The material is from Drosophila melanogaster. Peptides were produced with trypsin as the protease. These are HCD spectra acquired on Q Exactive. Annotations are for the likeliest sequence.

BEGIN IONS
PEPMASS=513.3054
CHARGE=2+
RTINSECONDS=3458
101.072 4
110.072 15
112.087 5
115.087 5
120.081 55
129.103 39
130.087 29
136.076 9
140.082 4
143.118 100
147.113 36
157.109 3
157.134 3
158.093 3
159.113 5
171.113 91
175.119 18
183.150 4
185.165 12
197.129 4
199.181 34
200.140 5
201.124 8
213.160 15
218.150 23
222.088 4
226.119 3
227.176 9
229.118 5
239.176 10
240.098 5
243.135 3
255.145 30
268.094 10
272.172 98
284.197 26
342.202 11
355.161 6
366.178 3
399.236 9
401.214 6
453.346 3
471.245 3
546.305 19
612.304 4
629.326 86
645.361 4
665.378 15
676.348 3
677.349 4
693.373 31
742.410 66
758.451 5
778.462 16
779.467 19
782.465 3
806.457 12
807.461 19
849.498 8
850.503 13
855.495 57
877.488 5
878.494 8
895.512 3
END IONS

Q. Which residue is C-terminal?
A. It is arginine (R).

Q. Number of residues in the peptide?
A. Peptide length = 9 residues.

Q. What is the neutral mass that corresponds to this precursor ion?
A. 1024.596 Da, which is the difference m/z − 1.00728 multiplied by 2.

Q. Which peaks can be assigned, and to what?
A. 175.119 (y1), 272.172 (y2), 401.214 (y3), 629.326 (y5), 742.410 (y6), 855.495 (y7), 171.113 (b2), 284.197 (b3), 157.109 (y1-H2O), 158.093 (y1-NH3), 255.145 (y2-NH3), 612.304 (y5-NH3), 143.118 (a2), 185.165 (internal-VL-CO), 199.181 (internal-LL-CO), 201.124 (internal-LD-CO), 213.160 (internal-VL), 227.176 (internal-LL), 229.118 (internal-LD), 243.135 (internal-LE), 342.202 (internal-LLD), 471.245 (internal-LDLE), 112.087 (imm. R-NH3)

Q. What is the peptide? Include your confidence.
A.
- AVLLDLEPR (confidence 90%)
- AVLIDLEPR (confidence 5%)
Mass alone cannot separate the I and L versions.

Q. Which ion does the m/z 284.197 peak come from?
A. The annotation at m/z 284.197 is b3, which stands for the first 3 residues (AVL), charge 1+.

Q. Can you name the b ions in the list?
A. b2 and b3.

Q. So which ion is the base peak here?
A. Peak m/z 143.118 -> a2: the first 2 residues (AV), charge 1+, minus CO.